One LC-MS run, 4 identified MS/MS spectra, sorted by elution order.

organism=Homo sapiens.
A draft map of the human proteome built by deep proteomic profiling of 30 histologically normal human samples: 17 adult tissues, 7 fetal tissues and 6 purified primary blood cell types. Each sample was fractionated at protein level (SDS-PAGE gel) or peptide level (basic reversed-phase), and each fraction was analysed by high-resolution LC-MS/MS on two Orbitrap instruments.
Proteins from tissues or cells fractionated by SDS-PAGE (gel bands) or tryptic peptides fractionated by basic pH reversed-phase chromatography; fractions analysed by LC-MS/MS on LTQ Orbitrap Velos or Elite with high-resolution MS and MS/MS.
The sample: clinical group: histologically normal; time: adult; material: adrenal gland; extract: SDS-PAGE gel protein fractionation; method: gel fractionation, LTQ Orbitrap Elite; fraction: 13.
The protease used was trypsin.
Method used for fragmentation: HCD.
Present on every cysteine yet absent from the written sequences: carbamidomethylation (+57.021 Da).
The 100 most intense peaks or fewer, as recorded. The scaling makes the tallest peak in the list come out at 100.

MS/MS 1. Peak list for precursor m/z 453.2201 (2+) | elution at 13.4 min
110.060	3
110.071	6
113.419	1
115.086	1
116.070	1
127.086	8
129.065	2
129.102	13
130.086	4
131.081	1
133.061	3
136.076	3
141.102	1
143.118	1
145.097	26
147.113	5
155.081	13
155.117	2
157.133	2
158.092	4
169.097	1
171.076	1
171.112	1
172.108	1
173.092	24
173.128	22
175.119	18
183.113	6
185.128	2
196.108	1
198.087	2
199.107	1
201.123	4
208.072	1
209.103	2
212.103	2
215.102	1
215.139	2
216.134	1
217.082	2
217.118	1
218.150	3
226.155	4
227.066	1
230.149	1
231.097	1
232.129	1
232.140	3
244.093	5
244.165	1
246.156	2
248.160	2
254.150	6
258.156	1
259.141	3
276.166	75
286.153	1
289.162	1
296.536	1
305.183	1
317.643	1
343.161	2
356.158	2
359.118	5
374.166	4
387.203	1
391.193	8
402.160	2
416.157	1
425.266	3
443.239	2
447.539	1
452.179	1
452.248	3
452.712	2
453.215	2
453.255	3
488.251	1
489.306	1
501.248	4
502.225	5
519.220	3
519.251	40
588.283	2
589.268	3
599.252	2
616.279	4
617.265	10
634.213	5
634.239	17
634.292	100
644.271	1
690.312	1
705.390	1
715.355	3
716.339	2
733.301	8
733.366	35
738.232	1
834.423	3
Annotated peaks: 175.119 [y1 +R]; 276.166 [y2 +T]; 391.193 [y3 +D]; 519.251 [y4 +Q]; 317.643 [y5++ +N[Deamidated]]; 173.092 [b2 +AT]; 158.092 [y1-NH3]; 258.156 [y2-H2O]; 259.141 [y2-NH3]; 374.166 [y3-NH3]; 502.225 [y4-NH3]; 155.081 [b2-H2O]; 254.150 [b3-H2O]; 145.097 [a2]; 244.165 [a3]; 343.161 [VN[Deamidated]Q internal]; 359.118 [N[Deamidated]QD internal]
Possible identities: {"ATVN[Deamidated]QDTR": "99%"}
Error: +0.7 ppm; Backbone bonds with an ion: 6 of 7; Species: Homo sapiens

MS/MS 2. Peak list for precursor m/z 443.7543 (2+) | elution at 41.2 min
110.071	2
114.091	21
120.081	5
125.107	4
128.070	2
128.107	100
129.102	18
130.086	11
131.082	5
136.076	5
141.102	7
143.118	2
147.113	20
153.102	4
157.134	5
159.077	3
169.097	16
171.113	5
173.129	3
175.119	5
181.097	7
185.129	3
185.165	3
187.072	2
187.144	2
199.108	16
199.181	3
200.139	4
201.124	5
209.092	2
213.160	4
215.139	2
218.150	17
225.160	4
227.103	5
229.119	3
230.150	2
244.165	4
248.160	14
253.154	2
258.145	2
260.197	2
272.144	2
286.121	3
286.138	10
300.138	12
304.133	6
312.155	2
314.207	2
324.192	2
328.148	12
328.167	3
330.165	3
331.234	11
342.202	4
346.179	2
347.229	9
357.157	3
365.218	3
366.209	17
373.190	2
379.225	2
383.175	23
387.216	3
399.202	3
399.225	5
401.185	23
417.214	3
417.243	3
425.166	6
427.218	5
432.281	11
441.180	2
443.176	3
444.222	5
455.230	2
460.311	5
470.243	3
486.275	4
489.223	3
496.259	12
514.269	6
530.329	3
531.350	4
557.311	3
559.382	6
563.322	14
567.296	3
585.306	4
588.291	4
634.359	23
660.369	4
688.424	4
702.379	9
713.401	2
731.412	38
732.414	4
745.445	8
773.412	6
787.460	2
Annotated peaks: 147.113 [y1 +K]; 218.150 [y2 +A]; 331.234 [y3 +I]; 432.281 [y4 +T]; 563.322 [y5 +M]; 634.359 [y6 +A]; 731.412 [y7 +P]; 366.209 [y7++]; 253.154 [b2 +[Acetyl]-IP]; 324.192 [b3 +A]; 455.230 [b4 +M]; 129.102 [y1-H2O]; 130.086 [y1-NH3]; 200.139 [y2-H2O]; 201.124 [y2-NH3]; 314.207 [y3-NH3]; 713.401 [y7-H2O]; 128.107 [a1]; 225.160 [a2]; 286.121 [AMT-H2O internal]; 300.138 [PAM internal]; 304.133 [AMT internal]; 328.167 [MTI-H2O internal]; 346.179 [MTI internal]; 401.185 [PAMT internal]; 417.214 [AMTI internal]; 514.269 [PAMTI internal]; 585.306 [PAMTIA internal]; 732.414 [y7 isotope]
Possible identities: {"[Acetyl]-IPAMTIAK": "90%"}
Error: -6.0 ppm; Backbone bonds with an ion: 7 of 7; Species: Homo sapiens

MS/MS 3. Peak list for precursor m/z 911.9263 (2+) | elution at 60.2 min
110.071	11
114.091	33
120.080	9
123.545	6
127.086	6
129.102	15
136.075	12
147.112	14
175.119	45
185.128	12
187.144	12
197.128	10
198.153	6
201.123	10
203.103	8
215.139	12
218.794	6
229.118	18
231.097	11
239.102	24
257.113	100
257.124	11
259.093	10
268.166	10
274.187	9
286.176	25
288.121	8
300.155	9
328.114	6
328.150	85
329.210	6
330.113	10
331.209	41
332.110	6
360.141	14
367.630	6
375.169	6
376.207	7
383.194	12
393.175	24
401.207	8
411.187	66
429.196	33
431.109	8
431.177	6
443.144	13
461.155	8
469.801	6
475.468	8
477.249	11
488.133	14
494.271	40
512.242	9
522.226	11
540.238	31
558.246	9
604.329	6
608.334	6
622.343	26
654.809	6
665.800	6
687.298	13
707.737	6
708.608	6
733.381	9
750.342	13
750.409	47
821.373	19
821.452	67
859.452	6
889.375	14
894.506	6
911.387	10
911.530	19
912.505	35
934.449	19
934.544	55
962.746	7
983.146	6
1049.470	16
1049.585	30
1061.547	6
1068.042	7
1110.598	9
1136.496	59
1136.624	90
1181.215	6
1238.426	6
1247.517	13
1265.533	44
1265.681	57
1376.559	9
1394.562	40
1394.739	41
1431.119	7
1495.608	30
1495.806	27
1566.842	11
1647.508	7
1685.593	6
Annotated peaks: 175.119 [y1 +R]; 274.187 [y2 +V]; 331.209 [y3 +G]; 494.271 [y4 +Y]; 257.113 [b2 +[Acetyl]-VD]; 328.150 [b3 +A]; 429.196 [b4 +T]; 558.246 [b5 +E]; 477.249 [y4-NH3]; 239.102 [b2-H2O]; 411.187 [b4-H2O]; 114.091 [a1]; 229.118 [a2]; 300.155 [a3]; 288.121 [DAT internal]; 332.110 [ESD internal]; 360.141 [TEE internal]; 431.177 [ATEE internal]; 136.075 [imm(Y)]
Possible identities: {"[Acetyl]-VDATEESDLAQQYGVR": "99%"}
Error: -0.0 ppm; Backbone bonds with an ion: 8 of 15; Species: Homo sapiens

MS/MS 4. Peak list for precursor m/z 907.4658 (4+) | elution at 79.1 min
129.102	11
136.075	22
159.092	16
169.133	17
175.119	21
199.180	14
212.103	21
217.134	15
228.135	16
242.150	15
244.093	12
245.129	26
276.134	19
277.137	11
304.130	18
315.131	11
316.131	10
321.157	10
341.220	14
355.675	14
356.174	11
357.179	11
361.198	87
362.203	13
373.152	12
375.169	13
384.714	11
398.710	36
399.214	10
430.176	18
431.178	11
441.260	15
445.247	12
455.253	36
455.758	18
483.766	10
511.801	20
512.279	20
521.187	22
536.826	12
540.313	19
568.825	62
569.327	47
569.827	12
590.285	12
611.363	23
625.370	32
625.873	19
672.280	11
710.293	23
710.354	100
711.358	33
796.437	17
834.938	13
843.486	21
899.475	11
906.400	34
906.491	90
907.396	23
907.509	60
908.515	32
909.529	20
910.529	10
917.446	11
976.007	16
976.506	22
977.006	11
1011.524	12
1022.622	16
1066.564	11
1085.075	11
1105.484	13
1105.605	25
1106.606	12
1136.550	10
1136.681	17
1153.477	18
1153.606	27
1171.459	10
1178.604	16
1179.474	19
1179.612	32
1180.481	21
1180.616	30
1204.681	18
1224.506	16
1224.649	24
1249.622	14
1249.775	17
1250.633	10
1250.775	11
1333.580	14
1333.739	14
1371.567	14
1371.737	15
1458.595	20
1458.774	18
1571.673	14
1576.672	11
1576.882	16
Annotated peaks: 175.119 [y1 +R]; 361.198 [y2 +W]; 710.354 [y5 +PHD]; 355.675 [y5++]; 398.710 [b7++]; 455.253 [b8++ +L]; 511.801 [b9++ +L]; 540.313 [b10++ +G]; 568.825 [b11++ +G]; 625.370 [b12++ +L]; 228.135 [LGG internal]; 315.131 [QDA internal]; 341.220 [LLGG internal]; 357.179 [IQD internal]; 373.152 [GWE internal]; 375.169 [PNY internal]; 136.075 [imm(Y)]; 159.092 [imm(W)]; 356.174 [y5++ isotope]; 362.203 [y2 isotope]; 399.214 [b7++ isotope]; 455.758 [b8++ isotope]; 569.327 [b11++ isotope]; 569.827 [b11++ 2nd isotope]; 625.873 [b12++ isotope]; 711.358 [y5 isotope]
Possible identities: {"KLM[Oxidation]HQAALLGGLIQDAPNYGWEVAQPVPHDWR": "90%"}
Error: +2.4 ppm; Backbone bonds with an ion: 9 of 31; Species: Homo sapiens